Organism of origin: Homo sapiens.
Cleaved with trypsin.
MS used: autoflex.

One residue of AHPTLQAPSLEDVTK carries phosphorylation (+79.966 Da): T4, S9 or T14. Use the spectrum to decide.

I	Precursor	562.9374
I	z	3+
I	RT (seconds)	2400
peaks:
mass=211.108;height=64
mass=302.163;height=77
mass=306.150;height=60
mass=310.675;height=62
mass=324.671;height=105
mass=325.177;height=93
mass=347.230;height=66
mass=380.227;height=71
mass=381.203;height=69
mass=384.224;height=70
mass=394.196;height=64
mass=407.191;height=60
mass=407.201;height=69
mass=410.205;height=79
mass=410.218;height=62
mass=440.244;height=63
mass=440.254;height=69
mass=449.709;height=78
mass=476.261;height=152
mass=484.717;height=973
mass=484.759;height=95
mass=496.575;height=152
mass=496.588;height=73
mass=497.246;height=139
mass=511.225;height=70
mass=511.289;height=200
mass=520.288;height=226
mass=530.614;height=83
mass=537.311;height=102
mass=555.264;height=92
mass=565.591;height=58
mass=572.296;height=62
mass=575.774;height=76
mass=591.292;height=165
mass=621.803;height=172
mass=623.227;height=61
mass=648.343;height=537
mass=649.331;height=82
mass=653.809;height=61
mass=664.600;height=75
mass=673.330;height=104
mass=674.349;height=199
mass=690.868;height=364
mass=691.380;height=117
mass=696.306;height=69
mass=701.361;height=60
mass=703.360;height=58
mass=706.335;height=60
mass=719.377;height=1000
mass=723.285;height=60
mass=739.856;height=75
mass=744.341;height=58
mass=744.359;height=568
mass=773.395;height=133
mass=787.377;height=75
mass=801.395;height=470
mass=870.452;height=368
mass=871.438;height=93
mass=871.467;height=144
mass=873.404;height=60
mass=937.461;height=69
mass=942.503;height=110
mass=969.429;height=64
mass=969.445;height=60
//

The modification is on S9: AHPTLQAPS[Phospho]LEDVTK. It is S9, and not T4, that fits y8^2+ at 484.717, b6 at 648.343 and b7 at 719.377. Putting the modification on S9 matches y3 at 347.230 and y5 at 591.292; putting it on T14 does not.

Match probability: 99%
Peak identities:
y3 347.230
y5 591.292
y8^2+ 484.717
y13^2+ 739.856
b3 306.150
b4 407.201
b5 520.288
b6 648.343
b6^2+ 324.671
b7 719.377
y7-H3PO4 773.395
y8-H3PO4 870.452
y9-H2O^2+ 511.225
y13-H3PO4^2+ 690.868
b7-H2O 701.361
b12-H3PO4^2+ 621.803
a7 691.380
internal PTLQ 440.244